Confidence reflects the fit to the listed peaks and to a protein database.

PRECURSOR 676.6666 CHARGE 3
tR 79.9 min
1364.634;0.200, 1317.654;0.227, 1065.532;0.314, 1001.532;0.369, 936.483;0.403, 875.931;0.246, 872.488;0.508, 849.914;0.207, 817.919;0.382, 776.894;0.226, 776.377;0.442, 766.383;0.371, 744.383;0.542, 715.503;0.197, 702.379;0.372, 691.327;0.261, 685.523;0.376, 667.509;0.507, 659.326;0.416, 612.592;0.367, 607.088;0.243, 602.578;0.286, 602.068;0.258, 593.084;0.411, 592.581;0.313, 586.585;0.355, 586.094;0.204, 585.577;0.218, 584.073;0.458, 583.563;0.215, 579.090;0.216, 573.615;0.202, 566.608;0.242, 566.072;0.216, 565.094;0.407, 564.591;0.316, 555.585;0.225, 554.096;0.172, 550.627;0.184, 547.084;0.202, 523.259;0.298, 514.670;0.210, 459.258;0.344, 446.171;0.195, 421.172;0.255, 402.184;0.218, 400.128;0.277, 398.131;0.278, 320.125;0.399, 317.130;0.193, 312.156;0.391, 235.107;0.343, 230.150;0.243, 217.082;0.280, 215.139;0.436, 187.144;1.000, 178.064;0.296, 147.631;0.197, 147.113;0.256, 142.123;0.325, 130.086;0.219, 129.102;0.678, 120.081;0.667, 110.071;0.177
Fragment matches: y1 at 147.113, y5 at 523.259, y7 at 766.383, y9 at 936.483, y10 at 1065.532, y12^2 at 691.327, y14^2 at 776.377, y15^2 at 849.914, b2 at 215.139, y1-H2O at 129.102, y1-NH3 at 130.086, y2-CH4SO at 230.150, y5-CH4SO at 459.258, y7-CH4SO at 702.379, y9-CH4SO at 872.488, y10-CH4SO at 1001.532, y12-CH4SO at 1317.654, y12-CH4SO^2 at 659.326, y14-CH4SO^2 at 744.383, y15-CH4SO^2 at 817.919, b3-H2O at 312.156, a2 at 187.144, int. DFG at 320.125, int. TDFG at 421.172, int. C(cam)K(fo)E at 446.171, imm. F at 120.081
Proposed peptide: ITDFGLC(cam)K(fo)EGIKDGATM(ox)K
Est. probability: 0.90
Chemical formula: C86H142N22O30S2 | Bond coverage: 9 of 17 | Species: Homo sapiens | Precursor neutral mass: 2026.978 Da | Stretches of unproven order: I1-T2, G5-L6, C7-K8, G10-I11, K12-D13, G14-M17

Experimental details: Material from Homo sapiens was analysed. HA-AKT1 immunoprecipitated from transfected HEK293T cells, SDS-PAGE band excised, trypsin digested; EASY nLC 1200, C18 50 cm column, 180 min gradient; Orbitrap Fusion Lumos DDA with HCD; MaxQuant search. Experimental condition: strain: HEK293T; material: cells; genotype: HA-AKT1 overexpression; time: 48 h post transfection; extract: HA immunoprecipitation, AKT1 gel band. Proteins were cut into peptides with trypsin. Precursors were fragmented using HCD; instrument: Orbitrap Fusion Lumos.